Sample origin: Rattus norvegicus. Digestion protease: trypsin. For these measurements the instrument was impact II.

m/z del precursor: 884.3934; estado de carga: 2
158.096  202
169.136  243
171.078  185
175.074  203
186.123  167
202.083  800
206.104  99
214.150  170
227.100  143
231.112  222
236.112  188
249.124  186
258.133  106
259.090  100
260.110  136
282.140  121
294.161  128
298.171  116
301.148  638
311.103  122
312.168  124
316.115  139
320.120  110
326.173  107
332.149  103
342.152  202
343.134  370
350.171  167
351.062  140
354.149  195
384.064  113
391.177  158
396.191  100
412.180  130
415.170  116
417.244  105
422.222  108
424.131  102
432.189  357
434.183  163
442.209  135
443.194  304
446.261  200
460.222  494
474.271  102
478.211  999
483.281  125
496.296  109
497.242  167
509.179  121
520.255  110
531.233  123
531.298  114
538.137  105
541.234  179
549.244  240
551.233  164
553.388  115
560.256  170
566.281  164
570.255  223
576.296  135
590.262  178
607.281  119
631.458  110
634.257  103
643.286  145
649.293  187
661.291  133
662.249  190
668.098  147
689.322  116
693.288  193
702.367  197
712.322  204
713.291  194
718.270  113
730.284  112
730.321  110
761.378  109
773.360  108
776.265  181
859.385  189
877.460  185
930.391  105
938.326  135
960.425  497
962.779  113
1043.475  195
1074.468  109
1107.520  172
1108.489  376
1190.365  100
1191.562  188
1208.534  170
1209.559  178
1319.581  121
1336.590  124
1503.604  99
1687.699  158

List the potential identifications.
SNVMQTFTFYASEDK, 0.99

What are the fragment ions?
391.177 y(3) | 478.211 y(4) | 549.244 y(5) | 712.322 y(6) | 859.385 y(7) | 960.425 y(8) | 1107.520 y(9) | 1208.534 y(10) | 1336.590 y(11) | 202.083 b(2) | 301.148 b(3) | 432.189 b(4) | 560.256 b(5) | 661.291 b(6) | 531.233 y(5)-18 | 1319.581 y(11)-17 | 415.170 b(4)-17 | 643.286 b(6)-18 | 350.171 internal-TFT | 396.191 internal-FTF | 460.222 internal-VMQT

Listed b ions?
b2, b3, b4, b5 and b6.

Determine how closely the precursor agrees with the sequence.
Computed m/z 884.3984, giving -5.6 ppm error.